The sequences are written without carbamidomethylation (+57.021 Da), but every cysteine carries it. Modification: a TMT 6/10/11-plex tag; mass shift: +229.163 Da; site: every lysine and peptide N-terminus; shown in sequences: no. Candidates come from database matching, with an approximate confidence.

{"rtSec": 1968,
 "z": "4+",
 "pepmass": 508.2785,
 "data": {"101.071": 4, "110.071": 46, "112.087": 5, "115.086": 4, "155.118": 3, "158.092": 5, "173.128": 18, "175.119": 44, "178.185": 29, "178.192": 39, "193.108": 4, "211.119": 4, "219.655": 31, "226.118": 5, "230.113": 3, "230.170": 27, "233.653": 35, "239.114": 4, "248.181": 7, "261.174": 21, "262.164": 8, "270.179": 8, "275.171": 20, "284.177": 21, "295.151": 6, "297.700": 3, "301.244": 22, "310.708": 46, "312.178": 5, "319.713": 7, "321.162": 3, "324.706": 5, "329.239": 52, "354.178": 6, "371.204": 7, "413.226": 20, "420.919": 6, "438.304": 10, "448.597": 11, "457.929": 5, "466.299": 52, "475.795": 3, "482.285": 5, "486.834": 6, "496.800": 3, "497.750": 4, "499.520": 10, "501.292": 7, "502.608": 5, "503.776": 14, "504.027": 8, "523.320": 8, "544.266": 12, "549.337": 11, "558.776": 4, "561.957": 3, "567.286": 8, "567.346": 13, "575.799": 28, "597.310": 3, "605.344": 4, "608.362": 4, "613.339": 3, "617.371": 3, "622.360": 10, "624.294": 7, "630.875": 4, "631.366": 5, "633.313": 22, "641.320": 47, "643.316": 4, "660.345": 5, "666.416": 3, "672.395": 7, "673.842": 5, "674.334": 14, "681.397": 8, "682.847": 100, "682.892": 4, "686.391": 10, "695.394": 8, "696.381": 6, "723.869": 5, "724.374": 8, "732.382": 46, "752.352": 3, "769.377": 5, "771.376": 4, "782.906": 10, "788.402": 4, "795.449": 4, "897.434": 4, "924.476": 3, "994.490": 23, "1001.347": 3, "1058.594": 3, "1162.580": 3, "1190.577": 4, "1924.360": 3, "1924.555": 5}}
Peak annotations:
ion	m/z
y1	175.12
y2	312.18
y3	413.23
y4	544.27
y5	641.32
y5 2+	321.16
y6	769.38
y7	897.43
y8	994.49
y8 2+	497.75
y9 2+	575.80
y10 2+	633.31
y11 2+	682.85
y12 2+	732.38
y13 2+	782.91
b1	329.24
b2	466.30
b2 2+	233.65
b3	567.35
b3 2+	284.18
b4	666.42
b9 2+	631.37
b10 2+	695.39
y1-NH3	158.09
y2-NH3	295.15
y5-NH3	624.29
y6-NH3	752.35
y9-NH3 2+	567.29
y11-H2O 2+	673.84
y11-NH3 2+	674.33
y12-NH3 2+	723.87
b3-H2O	549.34
b3-H2O 2+	275.17
b4-H2O 2+	324.71
b9-H2O 2+	622.36
b10-H2O 2+	686.39
a1	301.24
a2	438.30
p-H2O 4+	503.78
p-NH3 4+	504.03
int. HT-CO	211.12
int. PQ	226.12
int. HT	239.11
int. PQQ	354.18
int. VDR	371.20
imm(Q)	101.07
imm(H)	110.07
imm(R-NH3)	112.09
cleaved tag	230.17
y12-NH3 2+ M+1	724.37
Top hit: VHTVVDRPQQPMTHR [0.99]
Modifications: only the fixed ones
Molecular formula: C84[13C]4H145N28[15N]O24S
Calculated mass: 2029.0843 Da
Error: +0.3 ppm
Matched intensity: 68%
From protein: BAG family molecular chaperone regulator 3 (BAG3, O95817)
Residues: 295-309
Organism: Homo sapiens
Measured neutral mass: 2029.085 Da

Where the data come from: The material is from Homo sapiens. The proteins had been digested by trypsin. Instrument used: Q Exactive. Fragmentation used: HCD.